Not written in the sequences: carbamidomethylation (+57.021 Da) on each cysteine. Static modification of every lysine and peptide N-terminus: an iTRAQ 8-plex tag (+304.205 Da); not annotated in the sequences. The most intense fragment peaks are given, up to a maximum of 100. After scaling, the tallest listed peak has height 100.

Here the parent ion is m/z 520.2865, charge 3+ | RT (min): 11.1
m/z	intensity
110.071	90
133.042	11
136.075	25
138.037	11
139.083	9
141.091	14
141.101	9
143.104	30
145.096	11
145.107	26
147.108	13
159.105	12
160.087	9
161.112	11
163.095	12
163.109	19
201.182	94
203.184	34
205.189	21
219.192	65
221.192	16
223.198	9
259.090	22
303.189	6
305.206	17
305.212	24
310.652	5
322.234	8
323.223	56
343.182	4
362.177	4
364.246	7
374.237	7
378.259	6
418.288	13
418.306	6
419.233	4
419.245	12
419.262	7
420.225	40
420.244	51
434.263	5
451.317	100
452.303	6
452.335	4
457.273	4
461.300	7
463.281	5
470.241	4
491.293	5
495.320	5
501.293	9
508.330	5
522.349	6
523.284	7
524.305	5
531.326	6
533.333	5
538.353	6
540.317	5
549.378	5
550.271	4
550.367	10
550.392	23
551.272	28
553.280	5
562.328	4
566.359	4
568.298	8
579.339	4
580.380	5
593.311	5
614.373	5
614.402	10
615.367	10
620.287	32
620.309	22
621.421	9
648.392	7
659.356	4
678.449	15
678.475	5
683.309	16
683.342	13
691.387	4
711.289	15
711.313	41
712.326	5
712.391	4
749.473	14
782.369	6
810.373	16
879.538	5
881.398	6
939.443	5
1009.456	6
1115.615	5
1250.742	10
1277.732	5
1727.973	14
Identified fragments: 451.317 -> y1, 550.392 -> y2, 621.421 -> y3, 678.449 -> y4, 749.473 -> y5, 420.244 -> b1, 551.272 -> b2, 711.313 -> b3, 810.373 -> b4, 1009.456 -> b7, 523.284 -> a2, 683.309 -> a3, 133.042 -> imm C(cam), 305.212 -> whole tag
Top candidate: DMCVAGAVK
Confidence: 0.99
Modifications: only the fixed ones
Molecular formula: C52[13C]14H115N17[15N]2O19S2
Precursor mass error: -5.9 ppm
Explained intensity: 25%
Measured neutral mass: 1557.838 Da

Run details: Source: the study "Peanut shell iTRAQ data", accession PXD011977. Sample source (organism): Arachis hypogaea. The proteins had been digested by trypsin. Spectra from TripleTOF 5600.